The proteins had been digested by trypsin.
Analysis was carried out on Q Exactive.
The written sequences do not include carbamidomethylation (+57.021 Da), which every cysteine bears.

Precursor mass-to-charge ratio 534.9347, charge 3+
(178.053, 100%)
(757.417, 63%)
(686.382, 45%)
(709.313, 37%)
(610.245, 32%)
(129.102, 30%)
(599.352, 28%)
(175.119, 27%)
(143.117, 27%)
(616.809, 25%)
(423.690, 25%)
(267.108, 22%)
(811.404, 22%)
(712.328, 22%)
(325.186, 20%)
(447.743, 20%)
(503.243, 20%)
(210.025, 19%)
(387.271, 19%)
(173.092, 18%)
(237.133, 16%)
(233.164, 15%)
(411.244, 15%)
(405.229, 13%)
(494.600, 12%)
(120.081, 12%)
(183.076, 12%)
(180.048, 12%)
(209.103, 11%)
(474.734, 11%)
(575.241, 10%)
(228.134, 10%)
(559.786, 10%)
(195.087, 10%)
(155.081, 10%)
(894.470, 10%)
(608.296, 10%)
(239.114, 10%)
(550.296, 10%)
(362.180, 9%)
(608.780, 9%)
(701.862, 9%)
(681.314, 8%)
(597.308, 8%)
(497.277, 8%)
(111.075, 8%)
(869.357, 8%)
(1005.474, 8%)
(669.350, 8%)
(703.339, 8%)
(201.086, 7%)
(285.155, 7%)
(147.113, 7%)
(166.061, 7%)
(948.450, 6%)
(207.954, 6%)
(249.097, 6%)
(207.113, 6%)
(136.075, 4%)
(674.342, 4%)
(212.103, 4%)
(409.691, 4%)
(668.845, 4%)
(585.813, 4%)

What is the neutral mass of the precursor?
M = (m/z − 1.00728) × 3 = 1601.782 Da.

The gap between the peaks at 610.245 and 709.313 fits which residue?
They sit 99.068 apart, and that matches valine (V) (residue mass 99.068).

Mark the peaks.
[(757.417, "y7"), (686.382, "y6"), (709.313, "b6"), (610.245, "b5"), (599.352, "y5"), (175.119, "y1"), (423.690, "b7^2"), (267.108, "b2"), (447.743, "y8^2"), (387.271, "y3"), (894.470, "y8"), (239.114, "a2"), (362.180, "b3-H2O"), (681.314, "a6"), (497.277, "y9^2"), (669.350, "y6-NH3"), (249.097, "b2-H2O"), (668.845, "y12^2")]

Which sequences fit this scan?
1. HELDDVHASPDLVR: 0.99